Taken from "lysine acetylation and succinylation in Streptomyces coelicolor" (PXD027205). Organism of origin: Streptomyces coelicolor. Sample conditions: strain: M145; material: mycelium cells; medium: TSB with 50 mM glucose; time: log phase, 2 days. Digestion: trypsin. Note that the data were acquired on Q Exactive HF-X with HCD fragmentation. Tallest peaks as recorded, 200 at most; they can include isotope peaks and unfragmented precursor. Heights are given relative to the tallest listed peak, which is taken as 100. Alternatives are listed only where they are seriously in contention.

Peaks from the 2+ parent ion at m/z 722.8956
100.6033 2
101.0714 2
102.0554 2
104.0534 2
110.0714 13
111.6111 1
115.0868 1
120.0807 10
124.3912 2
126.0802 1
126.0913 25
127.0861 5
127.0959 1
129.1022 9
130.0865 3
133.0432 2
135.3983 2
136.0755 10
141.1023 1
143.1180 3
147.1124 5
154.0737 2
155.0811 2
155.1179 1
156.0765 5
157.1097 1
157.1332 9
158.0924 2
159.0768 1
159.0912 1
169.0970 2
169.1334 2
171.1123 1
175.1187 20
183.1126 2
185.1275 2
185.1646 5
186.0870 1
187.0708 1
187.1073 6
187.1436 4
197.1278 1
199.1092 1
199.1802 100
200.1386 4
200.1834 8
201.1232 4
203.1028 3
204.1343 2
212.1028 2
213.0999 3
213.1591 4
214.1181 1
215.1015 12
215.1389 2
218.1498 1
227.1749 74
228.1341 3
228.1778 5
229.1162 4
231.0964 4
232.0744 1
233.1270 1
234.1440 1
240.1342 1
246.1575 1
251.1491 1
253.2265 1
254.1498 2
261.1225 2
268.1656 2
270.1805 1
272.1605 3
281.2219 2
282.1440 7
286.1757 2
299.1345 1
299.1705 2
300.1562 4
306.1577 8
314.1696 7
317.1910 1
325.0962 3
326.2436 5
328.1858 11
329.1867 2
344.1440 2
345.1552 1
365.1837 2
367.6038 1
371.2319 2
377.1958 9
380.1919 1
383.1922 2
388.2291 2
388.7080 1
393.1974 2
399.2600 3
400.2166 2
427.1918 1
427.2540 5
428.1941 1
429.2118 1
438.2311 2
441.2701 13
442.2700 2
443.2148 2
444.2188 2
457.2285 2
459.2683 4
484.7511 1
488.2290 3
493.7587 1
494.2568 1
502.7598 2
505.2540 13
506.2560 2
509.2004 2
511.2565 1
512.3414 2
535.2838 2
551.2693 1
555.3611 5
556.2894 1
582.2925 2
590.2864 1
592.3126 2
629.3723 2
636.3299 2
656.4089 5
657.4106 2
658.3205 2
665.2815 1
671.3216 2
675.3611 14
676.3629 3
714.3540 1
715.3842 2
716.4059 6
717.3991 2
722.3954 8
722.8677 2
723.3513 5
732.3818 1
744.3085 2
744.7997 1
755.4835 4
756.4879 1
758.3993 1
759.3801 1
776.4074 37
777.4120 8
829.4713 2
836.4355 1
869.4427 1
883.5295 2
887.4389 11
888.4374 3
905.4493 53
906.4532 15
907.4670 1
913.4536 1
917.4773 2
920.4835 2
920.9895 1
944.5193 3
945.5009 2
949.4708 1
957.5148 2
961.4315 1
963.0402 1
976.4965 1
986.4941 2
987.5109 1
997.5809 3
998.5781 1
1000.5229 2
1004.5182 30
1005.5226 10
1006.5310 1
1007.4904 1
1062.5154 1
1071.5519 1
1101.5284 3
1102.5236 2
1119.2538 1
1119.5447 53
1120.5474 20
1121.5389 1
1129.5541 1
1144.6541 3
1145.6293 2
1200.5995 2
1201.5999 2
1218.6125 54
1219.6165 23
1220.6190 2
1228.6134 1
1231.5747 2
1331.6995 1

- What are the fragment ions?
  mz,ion
175.12,y1+ +R
306.16,y2+ +M
377.20,y3+ +A
505.25,y4+ +Q
675.36,y5+ +K(+42.01)
776.41,y6+ +T
388.71,y6++
905.45,y7+ +E
1004.52,y8+ +V
502.76,y8++
1119.54,y9+ +D
1218.61,y10+ +V
1331.70,y11+ +I
227.17,b2+ +LI
326.24,b3+ +V
441.27,b4+ +D
157.11,y1-H2O+
158.09,y1-NH3+
488.23,y4-NH3+
758.40,y6-H2O+
759.38,y6-NH3+
380.19,y6-NH3++
887.44,y7-H2O+
493.76,y8-H2O++
1101.53,y9-H2O+
551.27,y9-H2O++
1200.60,y10-H2O+
199.18,a2+
185.16,internal IV-CO
187.11,internal VD-CO
201.12,internal VE-CO
203.10,internal ET-CO
213.16,internal IV
215.10,internal VD
229.12,internal VE
231.10,internal ET
254.15,internal TK(+42.01)-H2O
272.16,internal TK(+42.01)
299.17,internal K(+42.01)Q
314.17,internal VDV
328.19,internal IVD
344.14,internal DVE
400.22,internal TK(+42.01)Q
427.25,internal IVDV
443.21,internal VDVE
101.07,immonium Q
102.06,immonium E
104.05,immonium M
126.09,immonium K(ac)-NH3
143.12,immonium K(ac)
127.10,immonium K(ac)-NH3 13C
200.18,a2+ 13C
228.18,b2+ 13C
329.19,internal IVD 13C
442.27,b4+ 13C
494.26,y8-H2O++ 13C
506.26,y4+ 13C
676.36,y5+ 13C
777.41,y6+ 13C
888.44,y7-H2O+ 13C
906.45,y7+ 13C
1005.52,y8+ 13C
1006.53,y8+ 13C2
1102.52,y9-H2O+ 13C
1120.55,y9+ 13C
1201.60,y10-H2O+ 13C
1219.62,y10+ 13C
1220.62,y10+ 13C2

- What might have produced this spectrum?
  LIVDVETK(+42.01)QAMR
Chance of being right: 0.99
Other candidates: nothing close

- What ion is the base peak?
  The ion a2+ gives the peak at m/z 199.1802; it corresponds to the first 2 residues (LI), charge 1+, minus CO.

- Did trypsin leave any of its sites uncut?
  Zero.